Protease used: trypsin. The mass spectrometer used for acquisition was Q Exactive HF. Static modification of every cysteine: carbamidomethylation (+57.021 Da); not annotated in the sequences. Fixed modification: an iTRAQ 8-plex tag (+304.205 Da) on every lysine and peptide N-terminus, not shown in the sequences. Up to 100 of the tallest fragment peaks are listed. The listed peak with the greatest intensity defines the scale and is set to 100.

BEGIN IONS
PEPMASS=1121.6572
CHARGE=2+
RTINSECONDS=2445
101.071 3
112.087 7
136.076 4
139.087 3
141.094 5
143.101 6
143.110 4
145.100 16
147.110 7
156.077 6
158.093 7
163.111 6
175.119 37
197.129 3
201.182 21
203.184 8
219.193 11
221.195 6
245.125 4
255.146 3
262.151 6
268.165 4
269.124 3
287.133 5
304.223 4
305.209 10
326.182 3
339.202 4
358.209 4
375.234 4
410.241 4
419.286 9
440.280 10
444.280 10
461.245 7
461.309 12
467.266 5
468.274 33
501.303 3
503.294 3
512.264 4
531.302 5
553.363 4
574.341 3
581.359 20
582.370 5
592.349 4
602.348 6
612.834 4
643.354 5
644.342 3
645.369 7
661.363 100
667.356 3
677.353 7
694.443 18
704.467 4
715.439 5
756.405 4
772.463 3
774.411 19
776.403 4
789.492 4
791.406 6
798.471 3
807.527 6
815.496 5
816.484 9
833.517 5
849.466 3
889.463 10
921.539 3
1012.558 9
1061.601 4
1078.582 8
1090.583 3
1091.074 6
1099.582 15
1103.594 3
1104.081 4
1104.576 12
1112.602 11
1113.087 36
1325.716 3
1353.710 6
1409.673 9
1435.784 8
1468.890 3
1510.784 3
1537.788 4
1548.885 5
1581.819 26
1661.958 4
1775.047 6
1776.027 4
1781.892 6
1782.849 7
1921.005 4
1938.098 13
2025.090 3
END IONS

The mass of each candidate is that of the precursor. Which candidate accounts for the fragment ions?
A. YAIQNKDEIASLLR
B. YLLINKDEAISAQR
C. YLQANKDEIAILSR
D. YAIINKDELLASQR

Answer: B
Match counts for b and y ions: 3 for A, 15 for B, 7 for C and 5 for D.

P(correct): 99%
Fragment annotation:
* 101.071 = imm Q
* 112.087 = imm R-NH3
* 136.076 = imm Y
* 158.093 = y1-NH3
* 175.119 = y1
* 269.124 = int(SAQ-H2O)
* 287.133 = int(SAQ)
* 440.280 = a1
* 461.245 = y4
* 468.274 = b1
* 553.363 = a2
* 574.341 = y5
* 581.359 = b2
* 645.369 = y6
* 661.363 = y9^2+
* 694.443 = b3
* 756.405 = y7-H2O
* 774.411 = y7
* 807.527 = b4
* 1435.784 = y10
* 1468.890 = b7
* 1548.885 = y11
* 1661.958 = y12
* 1775.047 = y13